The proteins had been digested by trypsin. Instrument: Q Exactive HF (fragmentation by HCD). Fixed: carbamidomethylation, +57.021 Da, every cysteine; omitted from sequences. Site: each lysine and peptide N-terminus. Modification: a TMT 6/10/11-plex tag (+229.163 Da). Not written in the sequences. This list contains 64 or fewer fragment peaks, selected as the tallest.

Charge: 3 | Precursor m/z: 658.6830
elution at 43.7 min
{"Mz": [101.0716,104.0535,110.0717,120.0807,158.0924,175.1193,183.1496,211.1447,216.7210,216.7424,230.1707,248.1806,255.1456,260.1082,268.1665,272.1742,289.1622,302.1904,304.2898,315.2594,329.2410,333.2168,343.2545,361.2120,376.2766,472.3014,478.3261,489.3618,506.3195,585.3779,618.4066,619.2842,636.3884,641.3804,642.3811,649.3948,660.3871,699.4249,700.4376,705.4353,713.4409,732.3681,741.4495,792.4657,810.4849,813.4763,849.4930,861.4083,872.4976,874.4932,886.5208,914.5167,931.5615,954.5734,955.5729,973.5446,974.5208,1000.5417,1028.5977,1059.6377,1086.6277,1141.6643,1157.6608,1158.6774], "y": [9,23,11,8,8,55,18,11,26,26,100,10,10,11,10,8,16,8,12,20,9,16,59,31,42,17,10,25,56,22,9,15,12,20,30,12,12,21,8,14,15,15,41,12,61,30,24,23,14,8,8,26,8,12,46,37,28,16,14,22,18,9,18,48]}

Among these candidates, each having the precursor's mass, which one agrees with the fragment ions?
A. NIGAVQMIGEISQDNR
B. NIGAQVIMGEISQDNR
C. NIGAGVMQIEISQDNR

NIGAGVMQIEISQDNR, candidate C.

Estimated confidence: almost certain
What each peak is:
101.0716,immonium Q
104.0535,immonium M
158.0924,y1-NH3
175.1193,y1
230.1707,tag ion
289.1622,y2
619.2842,y5
642.3811,b5
732.3681,y6
741.4495,b6
861.4083,y7
872.4976,b7
1000.5417,b8
Likely interfering peptide: EIINNTPLGSSELK (3+), giving y1 376.2766, b2 472.3014, y2 489.3618, y3 618.4066, b4 699.4249, y4 705.4353, y5 792.4657, b5 813.4763, y6 849.4930, b6 914.5167